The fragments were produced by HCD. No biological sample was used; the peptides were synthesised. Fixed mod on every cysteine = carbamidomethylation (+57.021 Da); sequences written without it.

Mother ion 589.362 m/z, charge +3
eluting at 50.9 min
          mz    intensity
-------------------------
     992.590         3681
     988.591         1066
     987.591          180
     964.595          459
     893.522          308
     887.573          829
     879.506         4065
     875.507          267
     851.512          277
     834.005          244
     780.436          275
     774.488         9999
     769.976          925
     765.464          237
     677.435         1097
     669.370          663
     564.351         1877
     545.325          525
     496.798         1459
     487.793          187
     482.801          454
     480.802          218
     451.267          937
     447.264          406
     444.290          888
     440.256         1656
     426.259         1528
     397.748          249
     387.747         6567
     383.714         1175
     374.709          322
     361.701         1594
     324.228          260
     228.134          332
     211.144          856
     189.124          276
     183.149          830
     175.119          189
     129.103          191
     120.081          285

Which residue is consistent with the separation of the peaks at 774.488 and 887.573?
Subtraction gives 113.085, which matches the residue mass of leucine or isoleucine (L/I) (113.084).

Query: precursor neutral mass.
1765.064 Da, which is the difference m/z − 1.00728 multiplied by 3.

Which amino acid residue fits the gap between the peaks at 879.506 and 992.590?
Observed 113.084, residue mass 113.084, matched to leucine or isoleucine (L/I).

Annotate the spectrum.
- 175.119: y1+ +R
- 451.267: y3+ +YI
- 564.351: y4+ +I
- 677.435: y5+ +L
- 774.488: y6+ +P
- 387.747: y6++
- 887.573: y7+ +L
- 444.290: y7++
- 769.976: y13++
- 834.005: y14++ +Q
- 228.134: b2+ +VQ
- 669.370: b6+
- 383.714: b7++ +P
- 879.506: b8+ +I
- 440.256: b8++
- 992.590: b9+ +L
- 496.798: b9++
- 545.325: b10++ +P
- 374.709: b7-H2O++
- 487.793: b9-H2O++
- 851.512: a8+
- 964.595: a9+
- 183.149: internal-PI-CO
- 211.144: internal-PI
- 324.228: internal-PIL

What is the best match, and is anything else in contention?
- VQSRPTPILPLIYIR | secure, 99%

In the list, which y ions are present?
y1, y3, y4, y5, y6, y7, y13 and y14.

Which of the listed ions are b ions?
b2, b6, b7, b8, b9 and b10.

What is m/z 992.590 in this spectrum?
The ion b9+ gives the peak at m/z 992.590; it corresponds to the first 9 residues (VQSRPTPIL), charge 1+.